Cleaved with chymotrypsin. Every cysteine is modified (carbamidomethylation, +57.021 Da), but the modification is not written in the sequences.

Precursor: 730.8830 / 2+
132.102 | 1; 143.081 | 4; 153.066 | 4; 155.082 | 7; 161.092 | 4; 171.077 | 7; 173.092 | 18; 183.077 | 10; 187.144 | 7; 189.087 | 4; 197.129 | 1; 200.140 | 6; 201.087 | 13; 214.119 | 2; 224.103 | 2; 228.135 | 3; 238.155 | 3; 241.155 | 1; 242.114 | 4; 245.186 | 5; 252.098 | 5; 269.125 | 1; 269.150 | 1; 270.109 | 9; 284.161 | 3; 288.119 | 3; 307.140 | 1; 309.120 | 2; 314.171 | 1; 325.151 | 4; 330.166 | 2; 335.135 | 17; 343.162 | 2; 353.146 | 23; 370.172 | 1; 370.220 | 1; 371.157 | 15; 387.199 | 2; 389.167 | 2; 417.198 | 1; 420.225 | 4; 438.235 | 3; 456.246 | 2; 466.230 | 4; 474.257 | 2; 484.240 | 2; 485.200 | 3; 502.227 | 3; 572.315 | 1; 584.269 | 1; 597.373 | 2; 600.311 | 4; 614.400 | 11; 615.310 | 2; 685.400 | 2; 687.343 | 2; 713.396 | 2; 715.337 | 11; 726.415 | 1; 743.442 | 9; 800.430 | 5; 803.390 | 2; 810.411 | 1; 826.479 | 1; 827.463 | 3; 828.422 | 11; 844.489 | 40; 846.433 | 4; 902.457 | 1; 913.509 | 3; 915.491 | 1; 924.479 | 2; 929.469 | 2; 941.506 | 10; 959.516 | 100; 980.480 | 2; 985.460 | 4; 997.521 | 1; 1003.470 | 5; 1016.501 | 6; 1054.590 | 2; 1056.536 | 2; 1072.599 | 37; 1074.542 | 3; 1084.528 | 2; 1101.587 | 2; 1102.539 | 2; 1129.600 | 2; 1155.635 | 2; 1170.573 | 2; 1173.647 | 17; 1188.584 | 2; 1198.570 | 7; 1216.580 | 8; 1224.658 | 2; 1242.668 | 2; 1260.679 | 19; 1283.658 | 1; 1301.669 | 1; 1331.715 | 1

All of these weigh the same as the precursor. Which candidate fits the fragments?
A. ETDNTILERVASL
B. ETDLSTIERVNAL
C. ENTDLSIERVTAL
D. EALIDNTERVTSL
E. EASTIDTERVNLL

Answer: E
Matched b and y ions per candidate: 2 for A, 2 for B, 2 for C, 5 for D and 16 for E.

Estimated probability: 99%
Fragment annotation: y8 at 959.516; y7 at 844.489; y9 at 1072.599; y11 at 1260.679; a2 at 173.092; y10 at 1173.647; b4-H2O at 371.157; b2 at 201.087; y5 at 614.400; b2-H2O at 183.077; y8-H2O at 941.506; y6 at 743.442; b3-H2O at 270.109; b11 at 1216.580; int. ST-H2O at 171.077; b11-H2O at 1198.570; int. NL-CO at 200.140; b9 at 1003.470; y2 at 245.186; int. ST at 189.087; int. ST-CO at 161.092; b9-H2O at 985.460; a10 at 1074.542; int. DTER at 502.227; int. NL at 228.135; y7-NH3 at 827.463; b3 at 288.119; a11 at 1188.584; int. VN at 214.119; y9-H2O at 1054.590; b5-H2O at 484.240; y5-NH3 at 597.373; b4 at 389.167; int. TID at 330.166; b10 at 1102.539; b10-H2O at 1084.528; y11-H2O at 1242.668; y10-H2O at 1155.635; int. TER at 387.199; int. STID at 417.198; y1 at 132.102; y6-NH3 at 726.415; y12 at 1331.715; int. RVN at 370.220; y7-H2O at 826.479